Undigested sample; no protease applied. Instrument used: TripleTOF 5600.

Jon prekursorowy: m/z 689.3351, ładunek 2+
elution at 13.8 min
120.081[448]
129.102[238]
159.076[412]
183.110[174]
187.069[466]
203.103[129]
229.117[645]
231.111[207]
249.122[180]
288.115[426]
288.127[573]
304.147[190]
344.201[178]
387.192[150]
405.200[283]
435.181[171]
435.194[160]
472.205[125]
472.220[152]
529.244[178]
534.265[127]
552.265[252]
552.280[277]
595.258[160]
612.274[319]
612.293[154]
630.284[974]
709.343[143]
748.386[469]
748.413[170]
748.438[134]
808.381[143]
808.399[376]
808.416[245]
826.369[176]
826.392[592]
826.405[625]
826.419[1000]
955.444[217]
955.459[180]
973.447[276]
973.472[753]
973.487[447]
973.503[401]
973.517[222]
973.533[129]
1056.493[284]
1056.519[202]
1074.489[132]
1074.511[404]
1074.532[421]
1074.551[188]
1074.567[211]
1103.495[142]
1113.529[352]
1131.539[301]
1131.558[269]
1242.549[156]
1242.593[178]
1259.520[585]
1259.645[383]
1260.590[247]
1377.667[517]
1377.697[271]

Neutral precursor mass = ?
The m/z less the proton mass (1.00728), all multiplied by 2, is 1376.656 Da.

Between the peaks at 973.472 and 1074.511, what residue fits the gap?
The gap equals 101.039 and corresponds to threonine (T), which has a residue mass of 101.048.

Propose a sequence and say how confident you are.
GNDGKGTPVFTGEV (0.99)

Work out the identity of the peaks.
304.147 (y3) | 405.200 (y4) | 552.265 (y5) | 748.386 (y7) | 472.220 (b5) | 529.244 (b6) | 630.284 (b7) | 826.405 (b9) | 973.472 (b10) | 1074.511 (b11) | 1131.539 (b12) | 1260.590 (b13) | 229.117 (y2-H2O) | 387.192 (y4-H2O) | 534.265 (y5-H2O) | 1074.551 (y11-NH3) | 612.274 (b7-H2O) | 808.399 (b9-H2O) | 955.459 (b10-H2O) | 1056.519 (b11-H2O) | 1113.529 (b12-H2O) | 1242.593 (b13-H2O) | 1377.667 (p) | 159.076 (int. GT) | 231.111 (int. FT-H2O) | 249.122 (int. FT) | 120.081 (Imm-F)

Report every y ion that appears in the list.
y3, y4, y5 and y7.

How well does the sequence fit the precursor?
The calculated m/z equals 689.3359; accordingly, the error equals -1.1 ppm.